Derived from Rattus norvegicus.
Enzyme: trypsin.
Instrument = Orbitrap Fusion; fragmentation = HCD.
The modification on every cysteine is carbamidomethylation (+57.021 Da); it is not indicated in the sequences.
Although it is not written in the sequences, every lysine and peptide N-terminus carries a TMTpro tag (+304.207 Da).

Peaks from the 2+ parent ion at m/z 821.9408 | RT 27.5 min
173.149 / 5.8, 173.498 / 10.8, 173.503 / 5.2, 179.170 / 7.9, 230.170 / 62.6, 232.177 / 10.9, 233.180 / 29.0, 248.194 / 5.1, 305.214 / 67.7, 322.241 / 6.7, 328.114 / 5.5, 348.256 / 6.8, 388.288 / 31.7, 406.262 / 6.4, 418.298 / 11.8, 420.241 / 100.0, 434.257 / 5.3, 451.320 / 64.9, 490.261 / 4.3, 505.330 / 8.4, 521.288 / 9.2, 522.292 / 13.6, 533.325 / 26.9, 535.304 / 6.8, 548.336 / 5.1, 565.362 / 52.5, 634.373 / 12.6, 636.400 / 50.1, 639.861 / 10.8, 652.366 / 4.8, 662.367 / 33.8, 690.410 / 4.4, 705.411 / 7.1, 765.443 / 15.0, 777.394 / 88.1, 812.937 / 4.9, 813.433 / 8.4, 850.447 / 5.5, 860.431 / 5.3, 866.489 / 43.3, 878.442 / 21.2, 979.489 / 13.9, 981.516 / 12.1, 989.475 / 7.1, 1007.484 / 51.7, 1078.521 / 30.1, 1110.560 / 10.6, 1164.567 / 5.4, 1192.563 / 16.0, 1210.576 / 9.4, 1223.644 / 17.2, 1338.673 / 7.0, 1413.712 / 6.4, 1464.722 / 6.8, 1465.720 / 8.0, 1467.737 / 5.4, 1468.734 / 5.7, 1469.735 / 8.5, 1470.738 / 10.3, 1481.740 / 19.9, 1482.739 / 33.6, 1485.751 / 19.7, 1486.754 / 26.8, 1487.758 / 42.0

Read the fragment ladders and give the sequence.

Given a precursor m/z of 821.9408 and a charge of 2+, the neutral mass equals 1641.867 Da.

In the y series, reading runs from the C-terminus and begins at water plus a proton (19.018):
y1 451.320: +432.302 = K(+304.21)
y2 565.362: +114.042 = N
y3 636.400: +71.038 = A
y4 765.443: +129.043 = E
y5 866.489: +101.046 = T
y6 981.516: +115.027 = D
y7 1110.560: +129.044 = E
y8 1223.644: +113.084 = L/I
Step from the final y ion to the whole peptide (MH+): 419.23 = D with the terminal +304.21

The b series goes from the N-terminus, and its starting value is a proton (1.007):
b1 420.241: +419.234 = D with the terminal +304.21
b2 533.325: +113.084 = L/I
b3 662.367: +129.042 = E
b4 777.394: +115.027 = D
b5 878.442: +101.048 = T
b6 1007.484: +129.042 = E
b7 1078.521: +71.037 = A
b8 1192.563: +114.042 = N
Whole peptide (MH+, less water) minus the last b ion: 432.30 = K(+304.21)

Peptide: DLEDTEANK | calculated mass: 1641.871 Da. Note that the steps do not separate L from I.

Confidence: almost certain
Assignments:
305.214	whole tag
420.241	b1
451.320	y1
505.330	a2
533.325	b2
548.336	y2-NH3
565.362	y2
634.373	a3
636.400	y3
662.367	b3
765.443	y4
777.394	b4
812.937	p-H2O^2
813.433	p-NH3^2
850.447	a5
860.431	b5-H2O
866.489	y5
878.442	b5
979.489	a6
981.516	y6
989.475	b6-H2O
1007.484	b6
1078.521	b7
1110.560	y7
1164.567	a8
1192.563	b8
1223.644	y8